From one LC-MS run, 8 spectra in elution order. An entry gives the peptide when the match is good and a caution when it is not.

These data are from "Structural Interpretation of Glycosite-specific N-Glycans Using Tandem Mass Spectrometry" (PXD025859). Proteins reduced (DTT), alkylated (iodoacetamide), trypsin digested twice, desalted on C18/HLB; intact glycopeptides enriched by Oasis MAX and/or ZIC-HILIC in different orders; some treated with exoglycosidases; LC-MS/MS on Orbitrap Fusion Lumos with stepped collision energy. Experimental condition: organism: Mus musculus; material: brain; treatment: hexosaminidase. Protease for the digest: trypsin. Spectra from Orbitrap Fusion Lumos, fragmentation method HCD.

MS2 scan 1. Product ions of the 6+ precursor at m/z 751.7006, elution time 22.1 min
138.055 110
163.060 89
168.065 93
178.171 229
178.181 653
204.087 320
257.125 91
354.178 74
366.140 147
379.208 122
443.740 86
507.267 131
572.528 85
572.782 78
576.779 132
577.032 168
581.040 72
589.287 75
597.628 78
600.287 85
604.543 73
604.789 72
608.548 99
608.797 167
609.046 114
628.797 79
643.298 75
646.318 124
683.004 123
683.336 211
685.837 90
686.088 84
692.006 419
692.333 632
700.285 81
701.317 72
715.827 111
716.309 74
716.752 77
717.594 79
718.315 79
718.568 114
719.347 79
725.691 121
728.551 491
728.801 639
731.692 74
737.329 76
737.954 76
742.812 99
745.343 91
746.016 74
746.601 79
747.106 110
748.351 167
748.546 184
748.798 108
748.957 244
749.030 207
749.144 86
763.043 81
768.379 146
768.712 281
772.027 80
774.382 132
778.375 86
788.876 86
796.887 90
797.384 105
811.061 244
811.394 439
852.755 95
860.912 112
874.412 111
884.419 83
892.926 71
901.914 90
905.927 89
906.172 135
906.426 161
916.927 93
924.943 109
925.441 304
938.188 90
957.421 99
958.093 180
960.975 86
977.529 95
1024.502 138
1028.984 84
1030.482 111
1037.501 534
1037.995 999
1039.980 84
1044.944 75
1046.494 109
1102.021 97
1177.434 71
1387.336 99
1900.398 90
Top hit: unidentified

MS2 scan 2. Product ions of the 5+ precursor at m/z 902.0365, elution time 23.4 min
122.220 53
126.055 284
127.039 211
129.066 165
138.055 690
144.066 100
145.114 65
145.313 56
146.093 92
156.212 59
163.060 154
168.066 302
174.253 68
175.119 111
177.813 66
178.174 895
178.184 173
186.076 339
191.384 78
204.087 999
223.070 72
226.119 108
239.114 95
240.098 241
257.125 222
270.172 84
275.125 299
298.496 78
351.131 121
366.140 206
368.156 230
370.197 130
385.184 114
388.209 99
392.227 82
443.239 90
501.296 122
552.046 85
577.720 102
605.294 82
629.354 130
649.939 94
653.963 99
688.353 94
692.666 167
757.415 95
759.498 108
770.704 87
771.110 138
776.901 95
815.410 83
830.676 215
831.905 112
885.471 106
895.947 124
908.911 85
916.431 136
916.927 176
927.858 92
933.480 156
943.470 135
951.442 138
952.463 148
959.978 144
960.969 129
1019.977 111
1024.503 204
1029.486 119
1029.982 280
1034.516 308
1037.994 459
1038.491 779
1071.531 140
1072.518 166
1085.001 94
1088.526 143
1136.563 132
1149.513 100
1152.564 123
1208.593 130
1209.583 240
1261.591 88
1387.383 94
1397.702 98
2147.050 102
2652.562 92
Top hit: HHLLQQQQQQQHQQQQ[+0.9840]QQQPQQQQQQHQ[+0.9840]QQQQQQR
Confidence: speculative, 30%
Next best: HHLLQQQQQQQHQQQQ[+0.9840]QQQPQQQQQ[+0.9840]QHQQQQQQQR (speculative, 10%); HHLLQQQQQQQHQQQQ[+0.9840]QQQPQQQ[+0.9840]QQQHQQQQQQQR (speculative, 10%); HHLLQQQQQQQHQQQQ[+0.9840]QQQPQ[+0.9840]QQQQQHQQQQQQQR (speculative, 10%); none of these (tentative, 40%)
Peaks accounted for, assuming the first: 1038.491 y16++ isotope, 1037.994 y16++, 275.125 b2+, 1029.982 y16-NH3++ isotope, 1209.583 y9+, 1024.503 b16++, 916.927 y14-NH3++, 1072.518 y8+, 959.978 b15++, 1088.526 b17++, 943.470 y7+, 370.197 b3-H2O+, 629.354 b5+, 895.947 b14++, 1152.564 b18++, 501.296 b4+, 1029.486 y16-NH3++, 385.184 QQQ internal, 831.905 b13++, 175.119 y1+, 885.471 b7+, 388.209 b3+, 1397.702 b11+, 757.415 b6+, 443.239 b7++, 815.410 y6+, 605.294 y9++

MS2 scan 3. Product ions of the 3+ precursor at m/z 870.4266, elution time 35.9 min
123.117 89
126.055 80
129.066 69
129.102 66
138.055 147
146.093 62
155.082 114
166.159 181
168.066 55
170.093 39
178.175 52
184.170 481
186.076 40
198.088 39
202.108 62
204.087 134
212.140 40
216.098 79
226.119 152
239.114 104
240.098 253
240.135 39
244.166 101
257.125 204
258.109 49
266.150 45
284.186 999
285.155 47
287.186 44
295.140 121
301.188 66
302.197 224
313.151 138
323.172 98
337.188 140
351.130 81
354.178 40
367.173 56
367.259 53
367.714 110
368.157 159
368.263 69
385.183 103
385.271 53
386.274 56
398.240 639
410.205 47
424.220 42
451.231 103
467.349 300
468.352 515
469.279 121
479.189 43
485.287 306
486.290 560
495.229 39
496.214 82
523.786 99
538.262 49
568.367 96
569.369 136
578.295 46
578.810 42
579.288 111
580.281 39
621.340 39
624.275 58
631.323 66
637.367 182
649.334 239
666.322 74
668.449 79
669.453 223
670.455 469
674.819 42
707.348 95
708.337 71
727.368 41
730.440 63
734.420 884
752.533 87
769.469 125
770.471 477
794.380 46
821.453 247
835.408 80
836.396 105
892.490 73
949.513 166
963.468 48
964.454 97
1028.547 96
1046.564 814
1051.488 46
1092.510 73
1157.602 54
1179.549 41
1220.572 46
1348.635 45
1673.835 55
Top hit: GGTPPQQQQQ[+0.9840]QQQQPGASPPAAPGPK
Confidence: tentative, 45%
Next best: GGTPPQQQQ[+0.9840]QQQQQPGASPPAAPGPK (tentative, 40%); GGTPPQQQQQQ[+0.9840]QQQPGASPPAAPGPK (speculative, 5%)
Peaks accounted for, assuming the first: 734.420 y8+, 1046.564 y12+, 398.240 y4+, 821.453 y9+, 637.367 y7+, 949.513 y11+, 226.119 PGA internal, 337.188 PPAA internal, 313.151 b4+, 469.279 y5+, 295.140 b4-H2O+, 579.288 PPQQQ internal, 367.714 y8++, 385.183 QQQ internal, 451.231 PPQQ internal, 244.166 y2+, 523.786 y12++, 323.172 PPQ internal, 1028.547 y12-H2O+, 707.348 PPQQQQ internal, 216.098 b3+, 666.322 b7+, 892.490 y10+, 301.188 y3+, 129.102 y1-H2O+, 1157.602 y13-NH3+, 538.262 b6+, 285.155 a4+, 410.205 b5+, 1051.488 b10+, 794.380 b8+, 266.150 PPA internal, 424.220 TPPQ internal, 578.810 y13-H2O++, 1179.549 b11+, 354.178 PQQ internal, 240.135 PAA internal, 198.088 b3-H2O+

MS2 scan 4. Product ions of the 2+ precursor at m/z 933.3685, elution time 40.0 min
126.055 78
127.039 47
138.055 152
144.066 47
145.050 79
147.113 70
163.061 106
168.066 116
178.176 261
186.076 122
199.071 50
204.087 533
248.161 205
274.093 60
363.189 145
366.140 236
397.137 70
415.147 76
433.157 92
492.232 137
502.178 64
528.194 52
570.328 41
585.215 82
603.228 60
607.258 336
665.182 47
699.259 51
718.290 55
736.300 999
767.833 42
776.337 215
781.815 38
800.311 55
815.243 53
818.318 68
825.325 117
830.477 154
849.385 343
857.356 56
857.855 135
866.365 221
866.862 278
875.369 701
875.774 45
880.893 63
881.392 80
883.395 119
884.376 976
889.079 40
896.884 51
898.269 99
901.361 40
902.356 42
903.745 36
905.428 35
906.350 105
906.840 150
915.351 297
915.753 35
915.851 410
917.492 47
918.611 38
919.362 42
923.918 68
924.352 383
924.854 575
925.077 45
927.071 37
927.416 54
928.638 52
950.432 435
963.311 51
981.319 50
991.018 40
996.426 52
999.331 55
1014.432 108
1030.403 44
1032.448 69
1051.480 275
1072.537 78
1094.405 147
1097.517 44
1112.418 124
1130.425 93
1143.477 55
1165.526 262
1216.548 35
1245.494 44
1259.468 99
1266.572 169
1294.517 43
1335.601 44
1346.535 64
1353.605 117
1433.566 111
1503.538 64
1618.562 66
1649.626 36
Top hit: ESSES[+79.9663]TNTTIEDEDTK
Confidence: good, 95%
Backbone bonds with an ion: 14 of 15
Peaks accounted for: 736.300 y6+, 884.376 precursor-H3PO4++, 924.854 precursor-NH3++, 950.432 y8+, 924.352 precursor-H2O++, 849.385 y7+, 607.258 y5+, 1051.480 y9+, 1165.526 y10+, 776.337 y14-H3PO4++, 248.161 y2+, 1266.572 y11+, 363.189 y3+, 492.232 y4+, 1112.418 b10-H2O+, 825.325 y14++, 1433.566 y12+, 1259.468 b11+, 1130.425 b10+, 433.157 b4+, 415.147 b4-H2O+, 147.113 y1+, 1032.448 b10-H3PO4+, 818.318 b8-H3PO4+, 1618.562 b14+, 502.178 b5-H3PO4+, 1503.538 b13+, 603.228 b6-H3PO4+, 999.331 b9-H2O+, 718.290 y6-H2O+, 815.243 b7+, 199.071 b2-H2O+, 1335.601 y12-H3PO4+, 919.362 b9-H3PO4+, 781.815 y13++

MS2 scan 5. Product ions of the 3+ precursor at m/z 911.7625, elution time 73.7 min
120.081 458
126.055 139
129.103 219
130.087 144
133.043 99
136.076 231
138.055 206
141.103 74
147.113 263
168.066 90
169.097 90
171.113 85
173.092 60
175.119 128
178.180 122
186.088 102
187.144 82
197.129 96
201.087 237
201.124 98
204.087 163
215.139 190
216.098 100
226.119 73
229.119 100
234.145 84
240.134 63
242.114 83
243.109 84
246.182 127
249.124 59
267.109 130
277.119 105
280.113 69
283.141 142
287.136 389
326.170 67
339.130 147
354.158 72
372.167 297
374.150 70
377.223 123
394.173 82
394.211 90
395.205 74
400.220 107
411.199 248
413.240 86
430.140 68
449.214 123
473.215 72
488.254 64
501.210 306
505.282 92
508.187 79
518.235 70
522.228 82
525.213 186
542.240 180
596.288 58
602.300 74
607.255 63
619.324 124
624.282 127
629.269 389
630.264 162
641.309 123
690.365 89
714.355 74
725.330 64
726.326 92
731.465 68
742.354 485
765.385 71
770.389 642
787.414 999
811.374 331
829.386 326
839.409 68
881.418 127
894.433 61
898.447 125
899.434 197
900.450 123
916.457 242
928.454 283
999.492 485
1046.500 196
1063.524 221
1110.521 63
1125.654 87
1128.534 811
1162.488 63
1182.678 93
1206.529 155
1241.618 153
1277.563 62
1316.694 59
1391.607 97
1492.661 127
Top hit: no confident match

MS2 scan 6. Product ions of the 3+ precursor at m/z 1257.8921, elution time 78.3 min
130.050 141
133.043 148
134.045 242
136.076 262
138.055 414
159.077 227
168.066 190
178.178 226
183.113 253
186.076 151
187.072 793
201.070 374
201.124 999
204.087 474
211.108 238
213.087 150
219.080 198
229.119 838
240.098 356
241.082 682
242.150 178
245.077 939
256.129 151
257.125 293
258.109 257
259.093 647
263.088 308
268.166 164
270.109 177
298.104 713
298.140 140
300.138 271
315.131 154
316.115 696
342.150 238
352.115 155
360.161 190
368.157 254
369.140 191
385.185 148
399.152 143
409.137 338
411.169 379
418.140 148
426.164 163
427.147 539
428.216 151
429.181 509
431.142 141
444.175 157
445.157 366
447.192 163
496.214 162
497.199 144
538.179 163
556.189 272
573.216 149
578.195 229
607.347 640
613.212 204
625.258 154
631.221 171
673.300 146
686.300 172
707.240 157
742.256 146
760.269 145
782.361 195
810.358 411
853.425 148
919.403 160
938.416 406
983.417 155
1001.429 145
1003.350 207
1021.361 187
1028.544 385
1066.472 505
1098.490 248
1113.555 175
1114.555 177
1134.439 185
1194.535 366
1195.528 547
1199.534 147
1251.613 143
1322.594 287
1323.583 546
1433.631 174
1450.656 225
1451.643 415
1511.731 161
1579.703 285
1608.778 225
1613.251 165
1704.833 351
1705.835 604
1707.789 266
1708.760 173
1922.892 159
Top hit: AAC[+57.0215]EQLHQQQQQQ[+0.9840]Q[+0.9840]EETTAATLLLQGEEEGEED
Confidence: speculative, 25%
Next best: AAC[+57.0215]EQLHQQQQ[+0.9840]QQQ[+0.9840]EETTAATLLLQGEEEGEED (speculative, 20%); AAC[+57.0215]EQLHQQQQQ[+0.9840]QQ[+0.9840]EETTAATLLLQGEEEGEED (speculative, 20%); AAC[+57.0215]EQLHQQQ[+0.9840]QQQQEETTAATLLLQGEEEGEED selected as M+1 (speculative, 15%); none of these (speculative, 20%)
Peaks accounted for, assuming the first: 245.077 y2-H2O+, 1066.472 b9+, 810.358 b7+, 938.416 b8+, 1194.535 b10+, 263.088 y2+, 1322.594 b11+, 1579.703 b13+, 134.045 y1+, 578.195 y5+, 1450.656 b12+, 1003.350 y9-H2O+, 782.361 a7+, 1021.361 y9+, 1134.439 y10+, 1433.631 b12-NH3+, 919.403 b15++, 707.240 y6+, 133.043 imm C(cam), 673.300 b6+, 431.142 y4-H2O+

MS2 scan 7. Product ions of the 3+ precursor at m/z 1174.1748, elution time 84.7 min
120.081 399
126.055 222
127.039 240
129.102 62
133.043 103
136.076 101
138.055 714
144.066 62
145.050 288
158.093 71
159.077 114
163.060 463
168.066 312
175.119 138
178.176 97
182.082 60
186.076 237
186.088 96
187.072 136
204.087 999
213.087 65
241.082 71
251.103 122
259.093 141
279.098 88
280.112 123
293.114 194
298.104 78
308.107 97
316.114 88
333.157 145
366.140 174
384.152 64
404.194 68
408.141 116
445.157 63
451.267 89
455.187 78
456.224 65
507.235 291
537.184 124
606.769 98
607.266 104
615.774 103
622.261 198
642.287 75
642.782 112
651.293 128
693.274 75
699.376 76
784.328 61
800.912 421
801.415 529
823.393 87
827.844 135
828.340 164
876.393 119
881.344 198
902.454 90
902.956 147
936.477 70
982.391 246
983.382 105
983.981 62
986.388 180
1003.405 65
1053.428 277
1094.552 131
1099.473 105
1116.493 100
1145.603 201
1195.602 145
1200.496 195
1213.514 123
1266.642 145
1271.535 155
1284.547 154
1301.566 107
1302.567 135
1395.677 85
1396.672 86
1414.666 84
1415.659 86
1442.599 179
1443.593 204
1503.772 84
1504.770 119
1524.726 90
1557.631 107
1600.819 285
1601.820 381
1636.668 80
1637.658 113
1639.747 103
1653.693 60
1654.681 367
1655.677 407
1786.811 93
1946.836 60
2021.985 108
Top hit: QS[+79.9663]FTGHVSDINAVSFFPNGYAFATGSDDATC[+57.0215]R selected as M+1
Confidence: speculative, 35%
Next best: QS[+79.9663]FTGHVSDINAVSFFPN[+0.9840]GYAFATGSDDATC[+57.0215]R (speculative, 15%); QSFT[+79.9663]GHVSDINAVSFFPNGYAFATGSDDATC[+57.0215]R selected as M+1 (speculative, 15%); QS[+79.9663]FTGHVSDIN[+0.9840]AVSFFPNGYAFATGSDDATC[+57.0215]R (speculative, 10%); none of these (speculative, 25%)
Peaks accounted for, assuming the first: 120.081 imm F, 507.235 y4+, 1053.428 y10+, 982.391 y9+, 622.261 y5+, 881.344 y8+, 1200.496 y11+, 1271.535 y12+, 175.119 y1+, 133.043 imm C(cam), 136.076 imm Y, 158.093 y1-NH3+, 1653.693 b15-NH3+

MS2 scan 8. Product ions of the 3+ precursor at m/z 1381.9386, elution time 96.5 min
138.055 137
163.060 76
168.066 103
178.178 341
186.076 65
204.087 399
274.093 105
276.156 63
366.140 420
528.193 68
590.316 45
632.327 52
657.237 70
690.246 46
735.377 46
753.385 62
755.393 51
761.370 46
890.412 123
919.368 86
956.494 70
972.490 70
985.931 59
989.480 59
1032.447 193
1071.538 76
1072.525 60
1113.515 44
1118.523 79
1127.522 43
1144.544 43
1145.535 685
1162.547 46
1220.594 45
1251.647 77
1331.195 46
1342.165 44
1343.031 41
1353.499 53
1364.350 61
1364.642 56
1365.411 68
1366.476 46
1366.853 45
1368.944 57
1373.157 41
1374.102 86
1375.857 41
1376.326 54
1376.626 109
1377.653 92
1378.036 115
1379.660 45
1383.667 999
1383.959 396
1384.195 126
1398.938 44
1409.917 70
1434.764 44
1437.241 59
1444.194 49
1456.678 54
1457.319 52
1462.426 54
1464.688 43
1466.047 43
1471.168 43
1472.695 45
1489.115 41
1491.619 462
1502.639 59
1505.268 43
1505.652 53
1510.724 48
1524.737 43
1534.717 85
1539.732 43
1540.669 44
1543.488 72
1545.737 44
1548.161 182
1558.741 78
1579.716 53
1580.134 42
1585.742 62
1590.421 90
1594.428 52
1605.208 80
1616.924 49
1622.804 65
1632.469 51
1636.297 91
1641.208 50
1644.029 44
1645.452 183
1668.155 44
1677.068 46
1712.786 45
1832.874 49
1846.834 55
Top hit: GMQAMDGEVLLP[+15.9949]ALYEEEEEEEEEEEEVEEEQVEK selected as M+1
Confidence: good, 90%
Backbone bonds with an ion: 10 of 34
Peaks accounted for: 1145.535 b11+, 1032.447 b10+, 890.412 y7+, 919.368 b9+, 1118.523 y9+, 276.156 y2+, 989.480 y8+, 1846.834 b17-NH3+, 1505.652 y12+, 632.327 y5+, 761.370 y6+, 1127.522 b11-H2O+